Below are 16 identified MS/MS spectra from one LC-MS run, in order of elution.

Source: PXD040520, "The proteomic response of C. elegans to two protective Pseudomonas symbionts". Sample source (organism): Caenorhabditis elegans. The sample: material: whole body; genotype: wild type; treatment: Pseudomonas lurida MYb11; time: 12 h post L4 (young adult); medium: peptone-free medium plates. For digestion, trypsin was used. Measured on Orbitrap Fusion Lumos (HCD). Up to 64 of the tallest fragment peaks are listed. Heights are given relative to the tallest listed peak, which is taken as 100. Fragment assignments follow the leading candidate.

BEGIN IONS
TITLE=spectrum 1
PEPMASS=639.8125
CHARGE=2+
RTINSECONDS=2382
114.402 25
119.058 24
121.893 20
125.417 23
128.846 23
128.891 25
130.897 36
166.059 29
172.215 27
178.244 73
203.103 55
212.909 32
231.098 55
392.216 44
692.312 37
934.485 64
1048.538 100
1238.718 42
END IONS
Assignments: 203.103 [a2]; 231.098 [b2]; 392.216 [y4]; 934.485 [y9]; 1048.538 [y10]
Candidate sequences:
1. TENSDLQVSSAK (good, 90%)
Protein: Glycosyl hydrolase family 63 C-terminal domain-containing protein (CELE_R03E9.2, Q21662) | Precursor neutral mass: 1277.610 Da

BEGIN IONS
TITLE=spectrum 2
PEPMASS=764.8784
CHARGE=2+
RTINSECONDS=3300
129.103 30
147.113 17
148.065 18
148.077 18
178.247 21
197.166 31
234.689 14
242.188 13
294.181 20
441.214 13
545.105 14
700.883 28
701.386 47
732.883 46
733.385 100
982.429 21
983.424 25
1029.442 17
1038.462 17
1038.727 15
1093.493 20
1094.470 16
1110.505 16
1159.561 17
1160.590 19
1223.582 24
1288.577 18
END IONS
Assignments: 129.103 [y1-H2O]; 147.113 [y1]; 242.188 [b2]; 294.181 [y2]; 441.214 [y3]; 732.883 [precursor-CH4SO(2+)]; 982.429 [y9-CH4SO]; 983.424 [y9-CH4SO isotope]
Candidate sequences:
1. KIIQNEGM(ox)SAM(ox)FK (good, 90%)
Protein: ADP/ATP translocase (ant-1.1, O45865) | Precursor neutral mass: 1527.742 Da

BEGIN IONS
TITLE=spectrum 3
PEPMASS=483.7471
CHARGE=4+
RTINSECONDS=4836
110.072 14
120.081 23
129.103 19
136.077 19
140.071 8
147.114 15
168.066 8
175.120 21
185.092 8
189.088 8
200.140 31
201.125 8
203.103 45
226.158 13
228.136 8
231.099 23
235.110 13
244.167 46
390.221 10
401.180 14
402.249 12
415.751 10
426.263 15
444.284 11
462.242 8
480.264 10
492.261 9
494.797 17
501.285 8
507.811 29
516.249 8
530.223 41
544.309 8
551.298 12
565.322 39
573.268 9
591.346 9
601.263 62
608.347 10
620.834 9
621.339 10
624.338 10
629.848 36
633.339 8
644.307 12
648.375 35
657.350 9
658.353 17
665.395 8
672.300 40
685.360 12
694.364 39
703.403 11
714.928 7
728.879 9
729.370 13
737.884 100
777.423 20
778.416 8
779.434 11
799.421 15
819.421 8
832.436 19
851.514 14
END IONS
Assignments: 175.120 [y1]; 203.103 [a2]; 231.099 [b2]; 415.751 [y6(2+)]; 492.261 [y12(3+)]; 507.811 [y8(2+)]; 565.322 [y9(2+)]; 620.834 [y10-H2O(2+)]; 621.339 [y10-NH3(2+)]; 629.848 [y10(2+)]; 685.360 [y5-NH3]; 694.364 [y11(2+)]; 728.879 [y12-H2O(2+)]; 729.370 [y12-NH3(2+)]; 737.884 [y12(2+)]
Candidate sequences:
1. TENLSEEDALKEEIRR (firm, 99%)
Protein: TOG domain-containing protein (gcn-1, B3CJ34) | Precursor neutral mass: 1930.959 Da

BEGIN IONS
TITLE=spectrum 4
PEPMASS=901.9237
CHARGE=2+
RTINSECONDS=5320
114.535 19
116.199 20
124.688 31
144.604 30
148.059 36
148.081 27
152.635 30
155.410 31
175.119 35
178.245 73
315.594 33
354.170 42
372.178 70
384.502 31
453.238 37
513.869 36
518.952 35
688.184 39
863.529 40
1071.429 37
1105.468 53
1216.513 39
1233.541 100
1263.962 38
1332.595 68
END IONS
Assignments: 175.119 [y1]; 354.170 [b3-H2O]; 372.178 [b3]; 453.238 [b4-H2O]; 1105.468 [y9]; 1216.513 [y10-NH3]; 1233.541 [y10]; 1332.595 [y11]
Candidate sequences:
1. ELEVVQEDNQSLEDR (good, 90%)
Protein: Kinesin heavy chain (unc-116, P34540) | Precursor neutral mass: 1801.833 Da

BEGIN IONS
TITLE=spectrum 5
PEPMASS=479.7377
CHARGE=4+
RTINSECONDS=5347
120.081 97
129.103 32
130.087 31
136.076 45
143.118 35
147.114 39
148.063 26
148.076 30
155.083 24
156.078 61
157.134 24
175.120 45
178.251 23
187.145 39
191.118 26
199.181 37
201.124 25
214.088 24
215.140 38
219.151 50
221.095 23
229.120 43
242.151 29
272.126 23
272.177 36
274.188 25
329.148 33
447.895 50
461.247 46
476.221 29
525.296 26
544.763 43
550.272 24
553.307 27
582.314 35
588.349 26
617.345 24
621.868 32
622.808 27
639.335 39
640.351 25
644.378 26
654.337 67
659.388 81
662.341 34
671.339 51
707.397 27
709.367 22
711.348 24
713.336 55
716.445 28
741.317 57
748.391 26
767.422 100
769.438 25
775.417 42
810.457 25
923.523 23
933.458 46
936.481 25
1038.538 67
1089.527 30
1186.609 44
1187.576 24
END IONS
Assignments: 120.081 [imm F]; 156.078 [y1]; 329.148 [b3]; 447.895 [y12(3+)]; 476.221 [b4]; 544.763 [y9(2+)]; 622.808 [y11(2+)]; 654.337 [b6-H2O]; 662.341 [y12-H2O(2+)]; 671.339 [y12(2+)]; 711.348 [b7-H2O]; 1187.576 [y10]
Candidate sequences:
1. AEQFVPGVGFEADREKH (good, 90%)
Protein: Cytochrome c oxidase subunit 6A, mitochondrial (cox-6A, Q20779) | Precursor neutral mass: 1914.922 Da

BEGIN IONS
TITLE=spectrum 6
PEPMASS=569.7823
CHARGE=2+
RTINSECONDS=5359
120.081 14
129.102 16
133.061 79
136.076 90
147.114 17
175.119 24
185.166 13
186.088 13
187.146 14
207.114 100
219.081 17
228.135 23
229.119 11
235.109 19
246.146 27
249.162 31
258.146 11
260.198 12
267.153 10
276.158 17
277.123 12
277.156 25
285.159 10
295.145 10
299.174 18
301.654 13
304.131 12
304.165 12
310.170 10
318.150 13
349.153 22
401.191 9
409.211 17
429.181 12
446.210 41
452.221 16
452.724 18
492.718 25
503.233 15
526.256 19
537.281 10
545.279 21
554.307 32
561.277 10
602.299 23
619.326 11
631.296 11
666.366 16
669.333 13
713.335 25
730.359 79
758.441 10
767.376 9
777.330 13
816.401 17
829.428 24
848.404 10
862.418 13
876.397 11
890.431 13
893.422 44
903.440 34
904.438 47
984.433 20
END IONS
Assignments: 133.061 [y1]; 136.076 [imm Y]; 228.135 [b2]; 229.119 [y2-NH3]; 246.146 [y2]; 285.159 [internal VGQ]; 299.174 [b3]; 318.150 [internal AM(ox)V]; 349.153 [internal GQY]; 409.211 [y3]; 429.181 [b4-NH3]; 446.210 [b4]; 545.279 [b5]; 561.277 [precursor-NH3(2+)]; 602.299 [b6]; 713.335 [b7-NH3]; 730.359 [b7]; 829.428 [b8-CH4SO]; 876.397 [b8-NH3]; 893.422 [b8]
Candidate sequences:
1. VQAM(ox)VGQYLN (firm, 99%)
Protein: Fatty-acid and retinol-binding protein 1 (far-1, P34382) | Precursor neutral mass: 1137.550 Da

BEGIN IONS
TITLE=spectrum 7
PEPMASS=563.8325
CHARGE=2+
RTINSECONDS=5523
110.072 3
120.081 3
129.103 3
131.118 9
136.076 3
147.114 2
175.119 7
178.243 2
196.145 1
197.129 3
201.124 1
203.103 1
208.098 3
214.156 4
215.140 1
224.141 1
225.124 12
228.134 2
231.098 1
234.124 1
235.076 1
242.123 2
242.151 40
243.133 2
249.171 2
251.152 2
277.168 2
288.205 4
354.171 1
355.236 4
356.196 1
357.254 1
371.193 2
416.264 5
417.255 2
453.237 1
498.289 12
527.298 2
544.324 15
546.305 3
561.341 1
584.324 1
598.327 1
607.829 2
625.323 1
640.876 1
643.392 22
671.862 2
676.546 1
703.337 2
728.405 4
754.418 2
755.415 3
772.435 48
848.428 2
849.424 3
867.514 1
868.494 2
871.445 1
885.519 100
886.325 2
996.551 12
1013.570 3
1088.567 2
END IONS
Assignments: 175.119 [y1]; 214.156 [a2]; 215.140 [internal IE-CO]; 224.141 [b2-H2O]; 225.124 [b2-NH3]; 228.134 [internal VQ]; 242.151 [b2]; 243.133 [internal IE]; 288.205 [y2]; 355.236 [b3]; 356.196 [internal VQQ]; 371.193 [internal QIE]; 416.264 [y3]; 498.289 [y8-H2O(2+)]; 527.298 [y4-NH3]; 544.324 [y4]; 643.392 [y5]; 754.418 [y6-H2O]; 755.415 [y6-NH3]; 772.435 [y6]; 867.514 [y7-H2O]; 868.494 [y7-NH3]; 885.519 [y7]; 996.551 [y8-NH3]; 1013.570 [y8]
Candidate sequences:
1. LQIEVQQIR (firm, 99%)
Protein: Myosin-1 (myo-1, P02567) | Precursor neutral mass: 1125.650 Da

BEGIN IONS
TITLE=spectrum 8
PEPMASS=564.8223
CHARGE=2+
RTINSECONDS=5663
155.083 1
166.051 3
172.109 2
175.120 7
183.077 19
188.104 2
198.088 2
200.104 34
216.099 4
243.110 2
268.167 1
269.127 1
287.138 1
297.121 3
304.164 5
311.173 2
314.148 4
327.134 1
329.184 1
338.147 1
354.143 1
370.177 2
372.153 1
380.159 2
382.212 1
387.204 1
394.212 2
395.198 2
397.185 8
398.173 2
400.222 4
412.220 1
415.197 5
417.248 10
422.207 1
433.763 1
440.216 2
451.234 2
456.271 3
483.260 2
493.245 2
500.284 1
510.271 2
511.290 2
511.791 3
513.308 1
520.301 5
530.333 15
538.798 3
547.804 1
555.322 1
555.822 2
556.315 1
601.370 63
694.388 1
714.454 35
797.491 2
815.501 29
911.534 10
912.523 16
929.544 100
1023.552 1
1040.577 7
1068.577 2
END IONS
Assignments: 172.109 [a2]; 175.120 [y1]; 183.077 [b2-NH3]; 188.104 [internal NT-CO]; 198.088 [internal NT-H2O]; 200.104 [b2]; 216.099 [internal NT]; 243.110 [internal QN]; 287.138 [y2-NH3]; 297.121 [b3-NH3]; 304.164 [y2]; 311.173 [internal NTI-H2O]; 314.148 [b3]; 329.184 [internal NTI]; 387.204 [a4]; 397.185 [b4-H2O]; 398.173 [b4-NH3]; 400.222 [y3-NH3]; 415.197 [b4]; 417.248 [y3]; 456.271 [y8-H2O(2+)]; 510.271 [b5-H2O]; 513.308 [y4-NH3]; 520.301 [y9-H2O(2+)]; 530.333 [y4]; 555.822 [precursor-H2O(2+)]; 556.315 [precursor-NH3(2+)]; 601.370 [y5]; 694.388 [b7-H2O]; 714.454 [y6]; 797.491 [y7-H2O]; 815.501 [y7]; 911.534 [y8-H2O]; 912.523 [y8-NH3]; 929.544 [y8]; 1040.577 [y9-NH3]
Candidate sequences:
1. AQNTIALLER (firm, 99%)
Protein: Paramyosin (unc-15, P10567) | Precursor neutral mass: 1127.630 Da

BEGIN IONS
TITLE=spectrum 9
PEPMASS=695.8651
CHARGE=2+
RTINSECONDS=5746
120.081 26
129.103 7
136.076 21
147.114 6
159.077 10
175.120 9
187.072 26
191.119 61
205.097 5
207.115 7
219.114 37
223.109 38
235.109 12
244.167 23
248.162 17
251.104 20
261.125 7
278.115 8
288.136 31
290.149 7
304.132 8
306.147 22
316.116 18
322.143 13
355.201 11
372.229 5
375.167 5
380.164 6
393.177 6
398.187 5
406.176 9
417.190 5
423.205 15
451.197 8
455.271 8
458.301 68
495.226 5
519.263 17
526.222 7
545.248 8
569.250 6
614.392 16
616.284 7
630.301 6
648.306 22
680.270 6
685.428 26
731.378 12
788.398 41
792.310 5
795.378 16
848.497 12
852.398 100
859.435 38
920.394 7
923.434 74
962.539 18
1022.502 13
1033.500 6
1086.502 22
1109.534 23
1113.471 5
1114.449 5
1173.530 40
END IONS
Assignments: 129.103 [y1-H2O]; 136.076 [imm Y]; 147.114 [y1]; 159.077 [a2]; 187.072 [b2]; 248.162 [y2]; 316.116 [b3]; 406.176 [internal NYAG]; 458.301 [y4]; 526.222 [b5-NH3]; 614.392 [y6]; 685.428 [y7]; 848.497 [y8]; 962.539 [y9]
Candidate sequences:
1. GEELNYAGVPITK (firm, 99%)
Precursor neutral mass: 1389.716 Da
Probably mixed in: AFSYAGFEM(ox)QPK, 2+, precursor 696.32. Ions: 219.114 [b2]; 244.167 [y2]; 306.147 [b3]; 372.229 [y3]; 519.263 [y4]; 648.306 [y5]; 795.378 [y6]; 852.398 [y7]; 923.434 [y8]; 1086.502 [y9]; 1173.530 [y10]

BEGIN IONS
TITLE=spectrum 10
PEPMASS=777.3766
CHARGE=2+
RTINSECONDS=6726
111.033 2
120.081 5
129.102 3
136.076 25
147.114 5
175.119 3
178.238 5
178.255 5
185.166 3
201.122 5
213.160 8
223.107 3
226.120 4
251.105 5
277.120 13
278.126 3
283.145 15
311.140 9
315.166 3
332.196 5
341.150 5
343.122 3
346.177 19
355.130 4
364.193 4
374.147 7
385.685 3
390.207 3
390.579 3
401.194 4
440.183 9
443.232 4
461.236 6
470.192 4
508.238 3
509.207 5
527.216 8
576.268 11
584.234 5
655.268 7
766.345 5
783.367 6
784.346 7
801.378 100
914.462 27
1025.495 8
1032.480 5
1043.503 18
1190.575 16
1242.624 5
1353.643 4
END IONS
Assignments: 120.081 [imm F]; 129.102 [y1-H2O]; 136.076 [imm Y]; 147.114 [y1]; 201.122 [b2]; 223.107 [internal SY-CO]; 226.120 [internal PQ]; 251.105 [internal SY]; 277.120 [internal FE]; 283.145 [internal YF-CO]; 311.140 [internal YF]; 315.166 [y3-NH3]; 332.196 [y3]; 341.150 [internal PQD]; 346.177 [b3-H2O]; 364.193 [b3]; 390.207 [internal FEL]; 401.194 [y7(2+)]; 440.183 [internal YFE]; 443.232 [y4-H2O]; 461.236 [y4]; 470.192 [internal PQDE]; 527.216 [internal SYFE]; 576.268 [y5]; 584.234 [internal PQDEN]; 655.268 [internal PQDENA]; 783.367 [y7-H2O]; 784.346 [y7-NH3]; 801.378 [y7]; 914.462 [y8]; 1025.495 [y9-H2O]; 1043.503 [y9]; 1190.575 [y10]; 1353.643 [y11]
Candidate sequences:
1. LSYFELPQDENAK (firm, 99%)
Protein: Splicing factor 3B subunit 3 (teg-4, O44985) | Precursor neutral mass: 1552.739 Da

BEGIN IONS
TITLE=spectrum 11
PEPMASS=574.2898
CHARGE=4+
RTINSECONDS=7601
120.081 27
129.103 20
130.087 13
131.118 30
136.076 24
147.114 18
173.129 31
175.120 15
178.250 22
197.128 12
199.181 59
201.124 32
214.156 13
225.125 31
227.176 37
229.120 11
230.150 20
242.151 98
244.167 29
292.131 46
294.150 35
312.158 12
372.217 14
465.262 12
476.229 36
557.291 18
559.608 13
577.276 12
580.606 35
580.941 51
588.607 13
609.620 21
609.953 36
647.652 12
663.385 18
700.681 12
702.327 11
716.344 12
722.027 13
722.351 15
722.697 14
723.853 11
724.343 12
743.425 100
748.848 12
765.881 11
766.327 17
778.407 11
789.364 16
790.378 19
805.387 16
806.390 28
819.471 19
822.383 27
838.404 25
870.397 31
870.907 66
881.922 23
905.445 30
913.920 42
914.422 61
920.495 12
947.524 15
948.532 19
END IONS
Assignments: 120.081 [imm F]; 129.103 [y1-H2O]; 130.087 [y1-NH3]; 147.114 [y1]; 214.156 [a2]; 225.125 [b2-NH3]; 230.150 [y2-CH4SO]; 242.151 [b2]; 294.150 [y2]; 476.229 [y8(2+)]; 577.276 [internal FDKW]; 580.606 [y14(3+)]; 580.941 [y14(3+) isotope]; 609.620 [y15(3+)]; 609.953 [y15(3+) isotope]; 766.327 [y6]; 789.364 [internal PFDKWD]; 838.404 [y14-CH4SO(2+)]; 870.397 [y14(2+)]; 881.922 [y15-CH4SO(2+)]; 913.920 [y15(2+)]; 914.422 [y15(2+) isotope]
Candidate sequences:
1. LQLLSPFDKWDGKDLEDM(ox)K (good, 90%)
Protein: Probable aconitate hydratase, mitochondrial (aco-2, P34455) | Precursor neutral mass: 2293.130 Da

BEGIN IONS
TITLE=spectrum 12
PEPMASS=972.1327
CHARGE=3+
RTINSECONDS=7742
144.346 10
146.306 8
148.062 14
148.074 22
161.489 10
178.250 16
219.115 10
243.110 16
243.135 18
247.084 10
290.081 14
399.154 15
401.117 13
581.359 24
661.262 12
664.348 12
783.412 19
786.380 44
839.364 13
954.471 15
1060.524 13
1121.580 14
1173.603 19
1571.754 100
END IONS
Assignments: 243.110 [internal NQ]; 243.135 [b2]; 290.081 [internal EC(cam)]; 399.154 [internal PGED]; 581.359 [y5]; 661.262 [b5]; 783.412 [y7]; 786.380 [y14(2+)]; 1060.524 [y9]; 1173.603 [y10]; 1571.754 [y14]
Candidate sequences:
1. LEEC(cam)EITLNQIPGEDLNYSDHVGLR (good, 90%)
Protein: Putative neutral sphingomyelinase (T27F6.6, O45870) | Precursor neutral mass: 2913.376 Da

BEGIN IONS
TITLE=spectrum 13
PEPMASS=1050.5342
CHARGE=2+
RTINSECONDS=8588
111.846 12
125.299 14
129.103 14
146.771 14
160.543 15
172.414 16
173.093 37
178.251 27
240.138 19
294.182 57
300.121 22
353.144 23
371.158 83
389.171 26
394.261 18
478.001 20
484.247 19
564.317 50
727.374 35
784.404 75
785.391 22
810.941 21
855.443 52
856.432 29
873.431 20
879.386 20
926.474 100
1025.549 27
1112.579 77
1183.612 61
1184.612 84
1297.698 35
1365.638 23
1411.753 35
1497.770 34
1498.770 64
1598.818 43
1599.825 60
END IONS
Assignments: 129.103 [y1-H2O]; 173.093 [b2]; 294.182 [y2]; 371.158 [b4-H2O]; 389.171 [b4]; 484.247 [b5-H2O]; 564.317 [y5]; 727.374 [y6]; 784.404 [y7]; 855.443 [y8]; 926.474 [y9]; 1025.549 [y10]; 1112.579 [y11]; 1183.612 [y12]; 1184.612 [y12 isotope]; 1497.770 [y15]; 1598.818 [y16]; 1599.825 [y16 isotope]
Candidate sequences:
1. ATESITSNLASVAAGYGNVFK (firm, 99%)
Protein: Nicalin (nra-2, A5JYX8) | Precursor neutral mass: 2099.054 Da

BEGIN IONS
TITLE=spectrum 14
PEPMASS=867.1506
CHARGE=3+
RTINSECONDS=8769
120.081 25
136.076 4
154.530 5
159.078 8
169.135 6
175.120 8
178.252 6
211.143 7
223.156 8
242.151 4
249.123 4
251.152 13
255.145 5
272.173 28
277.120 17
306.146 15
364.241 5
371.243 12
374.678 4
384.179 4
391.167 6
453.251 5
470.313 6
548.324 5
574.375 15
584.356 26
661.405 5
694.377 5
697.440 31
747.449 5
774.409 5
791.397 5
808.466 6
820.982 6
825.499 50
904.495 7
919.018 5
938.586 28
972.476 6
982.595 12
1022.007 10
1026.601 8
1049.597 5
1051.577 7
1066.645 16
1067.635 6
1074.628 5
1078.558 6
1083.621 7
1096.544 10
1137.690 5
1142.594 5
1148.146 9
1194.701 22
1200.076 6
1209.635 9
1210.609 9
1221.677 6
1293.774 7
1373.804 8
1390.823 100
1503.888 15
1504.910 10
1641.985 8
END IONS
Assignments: 120.081 [imm F]; 159.078 [b2]; 175.120 [y1]; 211.143 [internal PL]; 223.156 [internal IH-CO]; 242.151 [internal QI]; 249.123 [internal FE-CO]; 251.152 [internal IH]; 255.145 [y2-NH3]; 272.173 [y2]; 277.120 [internal FE]; 306.146 [b3]; 371.243 [y3]; 453.251 [internal PVGAQ]; 470.313 [y4]; 574.375 [internal PLIHL]; 584.356 [y5]; 694.377 [b13-H2O(2+)]; 697.440 [y6]; 808.466 [y7-NH3]; 820.982 [y15(2+)]; 825.499 [y7]; 938.586 [y8]; 982.595 [y18(2+)]; 1066.645 [y9]; 1074.628 [y20-NH3(2+)]; 1096.544 [b10]; 1137.690 [y10]; 1194.701 [y11]; 1209.635 [b11]; 1293.774 [y12]; 1373.804 [y13-NH3]; 1390.823 [y13]
Candidate sequences:
1. SAFENSPLIHLPVGAQIQLNVVPR (firm, 99%)
Protein: BIG2 domain-containing protein (npp-12, P91495) | Precursor neutral mass: 2598.430 Da

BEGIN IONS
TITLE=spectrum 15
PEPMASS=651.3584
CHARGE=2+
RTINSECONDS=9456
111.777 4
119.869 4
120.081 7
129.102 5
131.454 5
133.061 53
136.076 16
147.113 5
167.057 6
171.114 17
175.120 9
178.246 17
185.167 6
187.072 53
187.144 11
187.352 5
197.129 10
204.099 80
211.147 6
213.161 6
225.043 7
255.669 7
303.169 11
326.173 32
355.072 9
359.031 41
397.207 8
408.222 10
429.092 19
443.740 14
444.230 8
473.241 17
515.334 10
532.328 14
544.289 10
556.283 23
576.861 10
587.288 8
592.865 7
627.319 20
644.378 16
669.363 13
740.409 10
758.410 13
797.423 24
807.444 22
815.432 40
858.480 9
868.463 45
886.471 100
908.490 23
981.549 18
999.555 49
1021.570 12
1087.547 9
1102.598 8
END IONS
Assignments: 120.081 [imm F]; 133.061 [y1]; 171.114 [internal IG]; 185.167 [internal IV-CO]; 187.072 [y2-NH3]; 204.099 [y2]; 211.147 [internal PL]; 213.161 [internal IV]; 303.169 [y3]; 326.173 [internal PLD]; 397.207 [b4]; 473.241 [internal PLDF]; 627.319 [b6-H2O]; 758.410 [b7]; 797.423 [b8-H2O]; 815.432 [b8]; 858.480 [a9]; 868.463 [b9-H2O]; 886.471 [b9]; 981.549 [b10-H2O]; 999.555 [b10]
Candidate sequences:
1. APLDFTIGAIVAN (firm, 99%)
Protein: AD domain-containing protein (CELE_M142.5, A0A486WUL5) | Precursor neutral mass: 1300.702 Da

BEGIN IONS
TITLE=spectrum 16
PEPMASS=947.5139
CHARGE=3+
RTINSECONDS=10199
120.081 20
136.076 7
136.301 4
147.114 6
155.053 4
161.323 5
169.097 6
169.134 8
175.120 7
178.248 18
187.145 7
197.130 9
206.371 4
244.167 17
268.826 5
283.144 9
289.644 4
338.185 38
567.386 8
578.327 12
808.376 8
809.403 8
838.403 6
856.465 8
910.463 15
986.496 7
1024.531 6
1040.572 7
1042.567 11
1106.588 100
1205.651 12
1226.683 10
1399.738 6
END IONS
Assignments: 120.081 [imm F]; 136.076 [imm Y]; 169.097 [internal PA]; 169.134 [internal VP-CO]; 175.120 [y1]; 197.130 [internal VP]; 338.185 [y2]; 809.403 [y7]; 856.465 [b9-H2O]; 910.463 [y8]; 1024.531 [b11-H2O]; 1042.567 [b11]; 1106.588 [y10]; 1205.651 [y11]; 1226.683 [b13]
Candidate sequences:
1. IGGLMTISTPAIAVFYVPVTSGVIDYR (good, 90%)
Protein: Nidogen (nid-1, Q93791) | Precursor neutral mass: 2839.520 Da